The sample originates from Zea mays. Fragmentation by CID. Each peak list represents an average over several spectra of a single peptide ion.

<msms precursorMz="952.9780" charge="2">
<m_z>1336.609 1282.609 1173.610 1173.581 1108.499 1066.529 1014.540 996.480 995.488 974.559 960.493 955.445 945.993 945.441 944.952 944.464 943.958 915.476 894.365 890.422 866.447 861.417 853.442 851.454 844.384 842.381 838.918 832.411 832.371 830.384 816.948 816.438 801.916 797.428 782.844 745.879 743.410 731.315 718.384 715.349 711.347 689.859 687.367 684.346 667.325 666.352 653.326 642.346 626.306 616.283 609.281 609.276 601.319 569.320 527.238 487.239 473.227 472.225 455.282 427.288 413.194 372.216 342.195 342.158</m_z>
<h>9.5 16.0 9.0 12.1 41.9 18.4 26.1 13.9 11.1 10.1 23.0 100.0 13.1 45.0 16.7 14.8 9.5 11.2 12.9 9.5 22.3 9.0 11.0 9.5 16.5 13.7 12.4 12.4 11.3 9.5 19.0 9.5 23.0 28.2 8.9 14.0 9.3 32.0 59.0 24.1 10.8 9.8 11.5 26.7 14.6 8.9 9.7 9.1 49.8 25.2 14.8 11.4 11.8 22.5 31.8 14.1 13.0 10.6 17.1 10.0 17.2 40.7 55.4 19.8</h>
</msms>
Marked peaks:
ion	m/z
b(3)	342.195
y(3)	372.216
a(4)	427.288
b(4)	455.282
y(8)^2	473.227
y(4)	487.239
b(5)	569.320
y(5)	616.283
b(6)-NH3	667.325
b(6)	684.346
y(6)	715.349
b(7)	797.428
y(14)-NH3^2	830.384
y(14)^2	838.918
y(7)	844.384
parent-H2O^2	943.958
parent-NH3^2	944.464
parent-NH3^2 isotope	944.952
y(8)	945.441
b(8)	960.493
y(9)	1108.499
y(11)	1336.609
Shortlist:
* VEIINDLYTEVEDPQK | 99%
Modified residues: none; Molecular formula: C84H133N19O31; Theoretical neutral mass: 1903.9415 Da; Bonds covered: 12 of 15